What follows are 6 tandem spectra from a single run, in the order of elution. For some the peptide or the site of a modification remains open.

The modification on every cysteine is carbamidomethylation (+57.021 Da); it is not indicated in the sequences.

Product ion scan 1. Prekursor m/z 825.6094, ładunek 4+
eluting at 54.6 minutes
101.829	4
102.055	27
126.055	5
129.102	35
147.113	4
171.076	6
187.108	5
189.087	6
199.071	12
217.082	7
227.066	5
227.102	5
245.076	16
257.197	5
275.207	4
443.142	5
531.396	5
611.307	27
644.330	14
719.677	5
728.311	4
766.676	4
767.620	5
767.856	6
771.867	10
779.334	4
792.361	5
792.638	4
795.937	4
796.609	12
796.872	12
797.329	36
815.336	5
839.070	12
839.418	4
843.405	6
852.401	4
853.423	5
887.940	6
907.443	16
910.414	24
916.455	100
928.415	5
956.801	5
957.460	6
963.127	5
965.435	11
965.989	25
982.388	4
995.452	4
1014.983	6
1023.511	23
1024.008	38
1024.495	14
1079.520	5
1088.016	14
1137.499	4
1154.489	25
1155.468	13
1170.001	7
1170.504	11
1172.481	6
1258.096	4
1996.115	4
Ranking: unidentified

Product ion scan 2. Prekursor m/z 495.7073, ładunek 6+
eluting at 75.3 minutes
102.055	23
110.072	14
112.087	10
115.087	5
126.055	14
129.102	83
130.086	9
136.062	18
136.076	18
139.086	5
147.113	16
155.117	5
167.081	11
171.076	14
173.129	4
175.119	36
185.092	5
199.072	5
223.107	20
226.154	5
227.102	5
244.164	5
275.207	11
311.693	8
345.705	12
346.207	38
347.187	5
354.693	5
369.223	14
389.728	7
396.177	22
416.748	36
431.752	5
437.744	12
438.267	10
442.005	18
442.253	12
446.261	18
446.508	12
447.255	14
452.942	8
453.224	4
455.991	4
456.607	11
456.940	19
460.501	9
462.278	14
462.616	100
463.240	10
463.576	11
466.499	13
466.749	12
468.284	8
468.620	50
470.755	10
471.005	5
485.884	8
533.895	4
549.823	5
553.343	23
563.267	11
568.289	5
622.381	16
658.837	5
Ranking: no confident match

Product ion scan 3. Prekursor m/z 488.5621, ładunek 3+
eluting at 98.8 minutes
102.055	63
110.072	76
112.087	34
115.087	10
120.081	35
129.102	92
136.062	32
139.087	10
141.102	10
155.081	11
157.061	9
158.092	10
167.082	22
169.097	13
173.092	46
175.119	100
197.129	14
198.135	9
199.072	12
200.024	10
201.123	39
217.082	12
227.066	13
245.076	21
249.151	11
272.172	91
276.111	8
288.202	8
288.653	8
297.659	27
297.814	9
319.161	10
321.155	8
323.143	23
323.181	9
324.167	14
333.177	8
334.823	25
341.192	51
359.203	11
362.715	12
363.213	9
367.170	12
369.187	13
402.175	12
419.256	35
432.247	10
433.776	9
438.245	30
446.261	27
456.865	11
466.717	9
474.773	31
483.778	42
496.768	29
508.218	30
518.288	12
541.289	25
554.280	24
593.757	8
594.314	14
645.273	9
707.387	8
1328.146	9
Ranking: no peptide assigned

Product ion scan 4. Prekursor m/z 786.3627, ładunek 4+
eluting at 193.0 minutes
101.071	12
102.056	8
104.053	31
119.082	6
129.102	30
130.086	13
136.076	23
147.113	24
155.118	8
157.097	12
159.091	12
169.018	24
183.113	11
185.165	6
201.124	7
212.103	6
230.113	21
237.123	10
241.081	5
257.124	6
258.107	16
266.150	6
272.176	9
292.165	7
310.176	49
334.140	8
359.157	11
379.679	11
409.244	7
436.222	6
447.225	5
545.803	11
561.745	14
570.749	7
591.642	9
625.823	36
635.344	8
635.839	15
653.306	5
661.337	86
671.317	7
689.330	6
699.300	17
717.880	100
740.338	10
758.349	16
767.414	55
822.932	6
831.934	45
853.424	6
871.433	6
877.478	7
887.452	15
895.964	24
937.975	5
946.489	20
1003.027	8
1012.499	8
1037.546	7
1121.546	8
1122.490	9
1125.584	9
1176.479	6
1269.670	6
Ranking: unidentified

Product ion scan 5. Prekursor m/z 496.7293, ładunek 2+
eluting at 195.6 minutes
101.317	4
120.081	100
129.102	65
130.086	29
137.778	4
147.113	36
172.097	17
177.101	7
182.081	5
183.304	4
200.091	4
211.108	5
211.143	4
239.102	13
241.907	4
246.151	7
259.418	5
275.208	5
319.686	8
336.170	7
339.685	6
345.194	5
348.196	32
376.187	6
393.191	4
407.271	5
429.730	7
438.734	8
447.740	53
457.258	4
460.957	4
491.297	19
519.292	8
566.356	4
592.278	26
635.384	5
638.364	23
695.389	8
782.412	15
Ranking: none found

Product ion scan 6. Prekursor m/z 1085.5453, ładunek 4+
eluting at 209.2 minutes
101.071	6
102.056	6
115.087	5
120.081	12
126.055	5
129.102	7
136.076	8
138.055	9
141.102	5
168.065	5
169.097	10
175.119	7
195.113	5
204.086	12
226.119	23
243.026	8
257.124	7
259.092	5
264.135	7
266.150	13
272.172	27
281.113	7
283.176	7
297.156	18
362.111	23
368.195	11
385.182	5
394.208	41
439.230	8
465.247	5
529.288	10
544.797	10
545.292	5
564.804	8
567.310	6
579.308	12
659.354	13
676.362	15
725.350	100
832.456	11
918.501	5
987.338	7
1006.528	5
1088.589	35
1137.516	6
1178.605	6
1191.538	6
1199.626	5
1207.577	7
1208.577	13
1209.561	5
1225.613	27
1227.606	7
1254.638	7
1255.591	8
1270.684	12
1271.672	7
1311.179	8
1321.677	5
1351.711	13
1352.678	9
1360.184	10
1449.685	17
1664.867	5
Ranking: unidentified

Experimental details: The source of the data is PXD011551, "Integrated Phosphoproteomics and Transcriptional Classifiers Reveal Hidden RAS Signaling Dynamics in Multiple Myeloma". Species: Homo sapiens. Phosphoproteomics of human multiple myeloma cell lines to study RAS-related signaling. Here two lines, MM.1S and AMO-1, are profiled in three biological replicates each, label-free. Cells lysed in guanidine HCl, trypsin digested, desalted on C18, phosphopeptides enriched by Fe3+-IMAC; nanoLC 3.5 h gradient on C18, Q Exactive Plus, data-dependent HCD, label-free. Conditions of this sample: health: multiple myeloma; strain: AMO-1; extract: phosphopeptide enrichment (Fe3+-IMAC). Peptides were generated by digestion with trypsin. Run on Q Exactive Plus, fragmented with HCD.